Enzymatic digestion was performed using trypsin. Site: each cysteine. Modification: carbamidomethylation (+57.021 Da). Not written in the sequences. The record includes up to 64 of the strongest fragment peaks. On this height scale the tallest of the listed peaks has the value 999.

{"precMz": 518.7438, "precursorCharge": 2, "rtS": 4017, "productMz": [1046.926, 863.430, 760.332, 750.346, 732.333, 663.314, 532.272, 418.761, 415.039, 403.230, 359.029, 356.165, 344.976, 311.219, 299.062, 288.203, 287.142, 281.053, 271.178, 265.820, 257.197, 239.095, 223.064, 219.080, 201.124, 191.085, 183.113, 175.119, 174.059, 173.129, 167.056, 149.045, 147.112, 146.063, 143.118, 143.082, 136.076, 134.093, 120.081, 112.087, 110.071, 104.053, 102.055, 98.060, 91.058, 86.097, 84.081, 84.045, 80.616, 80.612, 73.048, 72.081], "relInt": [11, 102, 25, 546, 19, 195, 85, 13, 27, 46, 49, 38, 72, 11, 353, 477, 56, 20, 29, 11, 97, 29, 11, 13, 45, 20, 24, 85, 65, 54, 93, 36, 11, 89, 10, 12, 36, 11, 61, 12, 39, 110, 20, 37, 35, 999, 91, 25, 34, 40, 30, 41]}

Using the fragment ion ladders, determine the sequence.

The uncharged mass of the precursor at m/z 518.7438 (2+) is 1035.473 Da.

y series, C-terminal end first, starting from the mass of water plus a proton (19.018):
y1 175.119: +156.101 = R
y2 288.203: +113.084 = L/I
y3 403.230: +115.027 = D
y4 532.272: +129.042 = E
y5 663.314: +131.042 = M
y6 750.346: +87.032 = S
y7 863.430: +113.084 = L/I
Between the last y ion and the whole peptide (MH+): 173.05 = M with the terminal +42.01

With a proton (1.007) as the starting point, the b ladder from the N-terminus reads:
b1 174.059: +173.052 = M with the terminal +42.01
b2 287.142: +113.083 = L/I

The matched peptide reads (ac)-MLSMEDIR and has a calculated mass of 1035.473 Da. The mass differences alone cannot distinguish L from I.

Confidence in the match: very strong, 99%
Ion assignments: y1 +R = 175.119, y2 +I = 288.203, y3 +D = 403.230, y4 +E = 532.272, y5 +M = 663.314, y6 +S = 750.346, y7 +L = 863.430, b1 +(ac)-M = 174.059, b2 +L = 287.142, y2-NH3 = 271.178, y6-H2O = 732.333, b3-H2O = 356.165, a1 = 146.063, internal LS-CO = 173.129, internal LS-H2O = 183.113, internal SM-CO = 191.085, internal LS = 201.124, internal SM = 219.080, imm E-H2O = 84.045, imm L/I = 86.097, imm E = 102.055, imm M = 104.053, imm R-NH3 = 112.087